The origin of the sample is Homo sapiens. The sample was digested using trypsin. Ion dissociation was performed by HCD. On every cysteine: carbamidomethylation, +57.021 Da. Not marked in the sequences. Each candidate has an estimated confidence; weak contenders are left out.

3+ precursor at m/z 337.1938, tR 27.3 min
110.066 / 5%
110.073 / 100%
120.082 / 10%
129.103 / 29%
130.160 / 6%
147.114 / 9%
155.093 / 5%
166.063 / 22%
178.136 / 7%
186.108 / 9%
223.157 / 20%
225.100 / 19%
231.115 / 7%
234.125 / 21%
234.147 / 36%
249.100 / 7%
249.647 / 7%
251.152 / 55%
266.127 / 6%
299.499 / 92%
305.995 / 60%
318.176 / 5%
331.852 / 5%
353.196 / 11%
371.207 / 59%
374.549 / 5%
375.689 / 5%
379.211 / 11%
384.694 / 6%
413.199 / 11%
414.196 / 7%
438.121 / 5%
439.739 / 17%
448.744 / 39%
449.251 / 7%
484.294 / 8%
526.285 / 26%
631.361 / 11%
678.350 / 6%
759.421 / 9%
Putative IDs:
  LHQFLHSK - very high, 99%
PTMs: none
Calculated monoisotopic mass: 1008.5505 Da
Mass error: +9.0 ppm
Protein's organism: Homo sapiens
Neutral mass: 1008.560 Da
Order not shown by the fragments: none
Marked peaks: 110.073: immonium H | 120.082: immonium F | 129.103: y1-H2O | 147.114: y1 | 186.108: y3^2 | 223.157: a2 | 225.100: internal HS | 234.147: y2 | 251.152: b2 | 266.127: internal HQ | 299.499: y7^3 | 353.196: y3-H2O | 371.207: y3 | 379.211: b3 | 413.199: internal HQF | 439.739: y7-H2O^2 | 448.744: y7^2 | 484.294: y4 | 526.285: b4 | 631.361: y5 | 759.421: y6